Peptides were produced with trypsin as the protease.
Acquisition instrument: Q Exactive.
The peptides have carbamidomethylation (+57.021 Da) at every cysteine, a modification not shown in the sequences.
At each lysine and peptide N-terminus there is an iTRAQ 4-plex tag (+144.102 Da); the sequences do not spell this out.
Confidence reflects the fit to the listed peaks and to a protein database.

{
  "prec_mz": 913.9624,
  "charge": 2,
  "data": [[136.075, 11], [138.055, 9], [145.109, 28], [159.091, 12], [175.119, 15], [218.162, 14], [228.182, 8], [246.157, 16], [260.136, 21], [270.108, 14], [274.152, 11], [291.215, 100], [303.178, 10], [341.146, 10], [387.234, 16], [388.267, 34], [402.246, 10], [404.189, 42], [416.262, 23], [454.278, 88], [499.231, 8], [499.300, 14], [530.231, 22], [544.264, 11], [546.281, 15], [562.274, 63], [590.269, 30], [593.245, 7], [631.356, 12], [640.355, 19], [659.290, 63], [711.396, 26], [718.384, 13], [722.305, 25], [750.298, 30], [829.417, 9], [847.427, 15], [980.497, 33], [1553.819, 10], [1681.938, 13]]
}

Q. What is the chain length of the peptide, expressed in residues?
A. A total of 14 residues.

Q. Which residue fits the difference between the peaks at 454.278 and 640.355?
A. The gap amounts to 186.077; the matching residue is tryptophan (W) at residue mass 186.079.

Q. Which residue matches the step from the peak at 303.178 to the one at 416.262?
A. The distance between the peaks is 113.084, which fits the residue mass of leucine or isoleucine (L/I), 113.084.

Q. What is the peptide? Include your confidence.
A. TGLTNSEPGDAWYK
Estimated confidence: 0.99

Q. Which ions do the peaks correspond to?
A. 291.215 y1, 454.278 y2, 640.355 y3, 711.396 y4, 980.497 y7, 246.157 b1, 303.178 b2, 416.262 b3, 631.356 b5, 718.384 b6, 847.427 b7, 499.300 b4-H2O, 829.417 b7-H2O, 218.162 a1, 388.267 a3, 270.108 int(PGD), 341.146 int(PGDA), 136.075 Y immonium, 159.091 W immonium, 145.109 intact tag

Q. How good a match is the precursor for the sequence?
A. The calculated m/z is 913.9618, so the error is +0.7 ppm.

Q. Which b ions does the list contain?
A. b1, b2, b3, b5, b6 and b7.

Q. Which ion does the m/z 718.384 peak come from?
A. The ion at m/z 718.384 is b6, corresponding to the first 6 residues (TGLTNS), charge 1+.